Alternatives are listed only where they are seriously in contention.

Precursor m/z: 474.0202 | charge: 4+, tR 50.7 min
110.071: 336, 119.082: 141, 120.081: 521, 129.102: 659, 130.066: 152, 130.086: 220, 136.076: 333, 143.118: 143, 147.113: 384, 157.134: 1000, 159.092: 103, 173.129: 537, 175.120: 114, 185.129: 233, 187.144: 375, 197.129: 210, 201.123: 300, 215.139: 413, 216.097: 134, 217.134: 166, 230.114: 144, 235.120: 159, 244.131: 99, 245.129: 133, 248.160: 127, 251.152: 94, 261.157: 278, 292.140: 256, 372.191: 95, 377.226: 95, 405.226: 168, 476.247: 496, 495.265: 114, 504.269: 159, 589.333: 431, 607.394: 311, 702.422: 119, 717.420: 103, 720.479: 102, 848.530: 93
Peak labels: 147.113 = y1+, 261.157 = y2+, 476.247 = y4+, 589.333 = y5+, 702.422 = y6+, 185.129 = b2+, 129.102 = y1-H2O+, 130.086 = y1-NH3+, 244.131 = y2-NH3+, 372.191 = y3-NH3+, 230.114 = y4-NH3++, 157.134 = a2+, 173.129 = LS-CO internal, 187.144 = TL-CO internal, 197.129 = TL-H2O internal, 201.123 = LS internal, 215.139 = TL internal, 216.097 = SQ internal, 217.134 = PF-CO internal, 245.129 = PF internal, 251.152 = HL internal, 292.140 = PGH internal, 405.226 = LPGH internal, 110.071 = imm H, 120.081 = imm F
Ranked matches:
1) ALPGHLKPFETLLSQNK: 90%
PTMs: none
Formula: C87H141N23O24
Monoisotopic mass: 1892.0520 Da
Matched intensity: 78%
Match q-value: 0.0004
Organism: Oryctolagus cuniculus
Observed mass: 1892.052 Da
Residues the ladder does not order: A1-L2, P3-T11, S14-Q15

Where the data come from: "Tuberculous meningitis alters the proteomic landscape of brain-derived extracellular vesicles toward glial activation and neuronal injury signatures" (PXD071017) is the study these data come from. Species of origin: Oryctolagus cuniculus. Conditions of this sample: material: brain-derived extracellular vesicles. For digestion, trypsin was used. Measured on Orbitrap Exploris 240.